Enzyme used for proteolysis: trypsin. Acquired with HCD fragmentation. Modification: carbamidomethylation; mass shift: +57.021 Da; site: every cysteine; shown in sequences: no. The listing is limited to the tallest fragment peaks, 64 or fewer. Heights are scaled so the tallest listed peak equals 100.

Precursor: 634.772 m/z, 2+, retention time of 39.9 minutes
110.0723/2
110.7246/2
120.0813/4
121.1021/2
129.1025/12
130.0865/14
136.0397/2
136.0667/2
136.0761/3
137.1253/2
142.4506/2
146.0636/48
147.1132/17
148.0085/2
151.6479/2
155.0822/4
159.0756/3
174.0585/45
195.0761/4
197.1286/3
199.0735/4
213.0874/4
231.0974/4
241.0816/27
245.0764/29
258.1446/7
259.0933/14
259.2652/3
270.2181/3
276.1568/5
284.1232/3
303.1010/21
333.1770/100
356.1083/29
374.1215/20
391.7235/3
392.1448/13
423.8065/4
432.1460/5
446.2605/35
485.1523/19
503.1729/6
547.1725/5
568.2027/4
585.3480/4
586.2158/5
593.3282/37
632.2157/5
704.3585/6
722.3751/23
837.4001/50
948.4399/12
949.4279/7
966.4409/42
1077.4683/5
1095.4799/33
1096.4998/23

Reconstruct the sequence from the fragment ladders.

Precursor at m/z 634.772 and 2+, hence neutral mass 1267.529 Da.

y ladder as read from the C-terminus, with water plus a proton (19.018) as the base:
y1 147.1132: +128.0954 = K
y2 276.1568: +129.0436 = E
y3 333.1770: +57.0202 = G
y4 446.2605: +113.0835 = L/I
y5 593.3282: +147.0677 = F
y6 722.3751: +129.0469 = E
y7 837.4001: +115.0250 = D
y8 966.4409: +129.0408 = E
y9 1095.4799: +129.0390 = E
The last y ion falls 173.06 short of MH+, which corresponds to M with the terminal +42.01

b ladder as read from the N-terminus, with a proton (1.007) as the base:
b1 174.0585: +173.0512 = M with the terminal +42.01
b2 303.1010: +129.0425 = E
b3 432.1460: +129.0450 = E
b4 547.1725: +115.0265 = D

The peptide assignment is (+42.01)-MEEDEFIGEK, for which the calculated mass is 1267.528 Da. The masses do not tell L from I, so that choice is not read from the ladders.

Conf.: very strong, 99%
Marked peaks: y(1) 147.1132, y(2) 276.1568, y(3) 333.1770, y(4) 446.2605, y(5) 593.3282, y(6) 722.3751, y(7) 837.4001, y(8) 966.4409, y(9) 1095.4799, b(1) 174.0585, b(2) 303.1010, b(3) 432.1460, b(4) 547.1725, y(1)-H2O 129.1025, y(1)-NH3 130.0865, y(2)-H2O 258.1446, y(6)-H2O 704.3585, y(8)-H2O 948.4399, y(8)-NH3 949.4279, y(9)-H2O 1077.4683, a(1) 146.0636, int. EE-CO 231.0974, int. EE-H2O 241.0816, int. ED 245.0764, int. EE 259.0933, int. EED-H2O 356.1083, int. EED 374.1215, int. DEF 392.1448, immonium F 120.0813